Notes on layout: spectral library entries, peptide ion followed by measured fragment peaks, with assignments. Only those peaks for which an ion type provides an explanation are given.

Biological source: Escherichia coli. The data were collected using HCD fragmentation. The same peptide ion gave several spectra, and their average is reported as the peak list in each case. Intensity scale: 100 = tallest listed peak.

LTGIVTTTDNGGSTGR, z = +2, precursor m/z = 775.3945
143.118 19 internal GI-CO
171.113 7 internal GI
175.119 10 y1
187.144 15 a2
197.129 11 b2-H2O
201.124 5 internal VT
215.139 26 b2
244.166 8 a3
254.150 58 b3-H2O
272.160 46 b3
357.250 49 a4
385.245 19 b4
534.263 9 y6
648.306 28 y7
763.331 16 y8
864.381 31 y9
965.429 43 y10
1066.476 100 y11
1165.545 73 y12
1335.653 13 y14
How sure: very high, 99%

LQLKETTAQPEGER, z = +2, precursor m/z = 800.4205
175.119 38 y1
225.123 17 b2-NH3
242.150 100 b2
355.233 23 b3
361.182 18 y3
587.280 39 y5
623.306 28 y11++
679.847 23 y12++
887.419 20 y8
988.471 41 y9
1117.512 63 y10
1245.606 25 y11
1358.686 25 y12
How sure: very high, 99%